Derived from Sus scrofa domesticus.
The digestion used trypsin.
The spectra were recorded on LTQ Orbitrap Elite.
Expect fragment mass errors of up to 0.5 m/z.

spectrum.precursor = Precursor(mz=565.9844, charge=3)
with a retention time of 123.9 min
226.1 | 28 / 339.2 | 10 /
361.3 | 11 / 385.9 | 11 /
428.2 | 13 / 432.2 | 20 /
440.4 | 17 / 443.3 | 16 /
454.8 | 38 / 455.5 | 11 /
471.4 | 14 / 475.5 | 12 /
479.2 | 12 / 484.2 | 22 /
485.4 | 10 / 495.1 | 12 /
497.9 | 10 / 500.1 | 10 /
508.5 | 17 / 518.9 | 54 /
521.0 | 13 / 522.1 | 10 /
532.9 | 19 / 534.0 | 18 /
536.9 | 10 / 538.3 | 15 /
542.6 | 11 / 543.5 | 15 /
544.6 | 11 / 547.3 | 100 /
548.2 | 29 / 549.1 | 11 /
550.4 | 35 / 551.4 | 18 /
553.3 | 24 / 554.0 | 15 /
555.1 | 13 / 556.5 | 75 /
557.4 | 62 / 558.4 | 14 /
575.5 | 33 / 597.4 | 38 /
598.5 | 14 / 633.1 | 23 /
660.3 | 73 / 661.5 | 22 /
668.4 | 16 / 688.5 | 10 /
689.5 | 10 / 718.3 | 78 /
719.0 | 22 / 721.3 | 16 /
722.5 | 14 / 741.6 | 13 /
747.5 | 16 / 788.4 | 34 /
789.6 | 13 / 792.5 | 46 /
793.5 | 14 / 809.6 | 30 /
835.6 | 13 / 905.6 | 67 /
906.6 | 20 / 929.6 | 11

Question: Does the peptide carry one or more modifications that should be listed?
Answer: No modification to report.

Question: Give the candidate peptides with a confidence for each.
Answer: DRIVLPDVQLDASVR 99%

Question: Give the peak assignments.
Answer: [(361.3, "y3"), (432.2, "y4"), (547.3, "y5"), (660.3, "y6"), (788.4, "y7"), (550.4, "y10++"), (484.2, "b4"), (597.4, "b5"), (809.6, "b7"), (454.8, "b8++"), (518.9, "b9++"), (575.5, "b10++"), (668.4, "b12++"), (548.2, "y5 iso1"), (598.5, "b5 iso1"), (661.5, "y6 iso1"), (789.6, "y7 iso1")]

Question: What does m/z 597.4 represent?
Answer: For m/z 597.4, the assignment is b5: the first 5 residues (DRIVL), charge 1+.

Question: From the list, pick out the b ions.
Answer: b4, b5, b7, b8, b9, b10 and b12.

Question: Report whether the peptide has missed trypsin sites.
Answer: 1 skipped, after R2.

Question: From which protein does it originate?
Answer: Titin (A0A480SN35), residues 11292 to 11306; the same sequence is also encoded elsewhere (other genes: 19).